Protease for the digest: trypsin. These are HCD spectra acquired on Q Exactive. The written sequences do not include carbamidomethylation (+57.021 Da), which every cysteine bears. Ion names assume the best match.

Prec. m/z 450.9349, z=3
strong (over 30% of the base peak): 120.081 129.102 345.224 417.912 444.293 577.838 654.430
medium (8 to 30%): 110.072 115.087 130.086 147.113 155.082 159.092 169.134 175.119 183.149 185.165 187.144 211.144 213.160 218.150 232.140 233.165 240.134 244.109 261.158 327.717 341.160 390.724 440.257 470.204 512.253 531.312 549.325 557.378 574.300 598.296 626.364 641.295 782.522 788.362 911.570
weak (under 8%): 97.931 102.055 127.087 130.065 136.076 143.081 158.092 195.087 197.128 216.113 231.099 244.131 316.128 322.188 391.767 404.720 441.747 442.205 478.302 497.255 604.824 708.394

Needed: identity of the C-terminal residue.
Arginine, written R.

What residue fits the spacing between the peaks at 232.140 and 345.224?
Here the gap is 113.084, a match for leucine or isoleucine (L/I) with its residue mass of 113.084.

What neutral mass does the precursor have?
1349.783 Da, the result of (m/z minus 1.00728) times 3.

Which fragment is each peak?
175.119: y1 +R, 232.140: y2 +G, 345.224: y3 +I, 444.293: y4 +V, 557.378: y5 +I, 654.430: y6 +P, 327.717: y6 2+, 782.522: y7 +K, 391.767: y7 2+, 911.570: y8 +E, 549.325: y9 2+ +W, 577.838: y10 2+ +G, 626.364: y11 2+ +P, 417.912: y11 3+, 197.128: b2 +VP, 158.092: y1-NH3, 169.134: a2, 341.160: int. PGW, 470.204: int. PGWE, 598.296: int. PGWEK, 102.055: Imm-E, 159.092: Imm-W

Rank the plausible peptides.
1. VPGWEKPIVIGR - very high, 99%